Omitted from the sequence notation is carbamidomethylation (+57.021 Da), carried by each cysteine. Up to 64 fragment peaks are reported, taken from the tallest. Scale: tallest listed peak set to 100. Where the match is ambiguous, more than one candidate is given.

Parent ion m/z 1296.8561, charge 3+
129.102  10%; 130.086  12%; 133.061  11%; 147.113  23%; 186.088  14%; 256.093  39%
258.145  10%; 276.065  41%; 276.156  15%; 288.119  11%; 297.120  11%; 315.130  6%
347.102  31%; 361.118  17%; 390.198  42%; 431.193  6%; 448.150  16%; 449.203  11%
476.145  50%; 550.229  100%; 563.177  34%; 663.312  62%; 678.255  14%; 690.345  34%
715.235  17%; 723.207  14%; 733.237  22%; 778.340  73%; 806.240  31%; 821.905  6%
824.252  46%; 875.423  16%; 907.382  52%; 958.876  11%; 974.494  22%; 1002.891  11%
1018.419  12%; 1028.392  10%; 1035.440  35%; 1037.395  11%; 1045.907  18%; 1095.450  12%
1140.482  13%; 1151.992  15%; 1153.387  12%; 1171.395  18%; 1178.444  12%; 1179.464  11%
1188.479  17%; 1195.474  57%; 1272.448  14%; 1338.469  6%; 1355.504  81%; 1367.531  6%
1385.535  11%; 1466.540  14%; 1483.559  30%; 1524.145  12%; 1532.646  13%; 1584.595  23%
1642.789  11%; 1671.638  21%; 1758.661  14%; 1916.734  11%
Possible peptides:
#1 DCAESCTPSYTLQGQVSSGTSSTQCCQEDLCNEK selected as M+1 (confidence 90%)
PTMs: only the fixed ones | Explained intensity: 84% | Bonds covered: 26 of 33 | Organism: Homo sapiens | Neutral mass: 3887.546 Da (M+1 peak)
Marked peaks:
129.102	y(1)-H2O
130.086	y(1)-NH3
147.113	y(1)
186.088	internal QG
258.145	y(2)-H2O
276.065	b(2)
276.156	y(2)
288.119	internal AES
347.102	b(3)
361.118	internal CAE
390.198	y(3)
448.150	a(4)
449.203	internal TPSY
476.145	b(4)
550.229	y(4)
563.177	b(5)
663.312	y(5)
678.255	y(10)^2
690.345	internal PSYTLQ
723.207	b(6)
778.340	y(6)
806.240	b(7)-H2O
824.252	b(7)
907.382	y(7)
958.876	y(16)^2
1018.419	y(8)-NH3
1035.440	y(8)
1037.395	y(18)-NH3^2
1045.907	y(18)^2
1095.450	y(19)^2
1153.387	b(10)-H2O
1171.395	b(10)
1178.444	y(9)-NH3
1179.464	y(21)-NH3^2
1195.474	y(9)
1272.448	b(11)
1338.469	y(10)-NH3
1355.504	y(10)
1367.531	b(12)-H2O
1385.535	b(12)
1466.540	y(11)-NH3
1483.559	y(11)
1524.145	y(27)-NH3^2
1532.646	y(27)^2
1584.595	y(12)
1671.638	y(13)
1758.661	y(14)
1916.734	y(16)

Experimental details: The sample analysed here came from Homo sapiens. Proteolysis was carried out with trypsin. Fragmentation was done with HCD.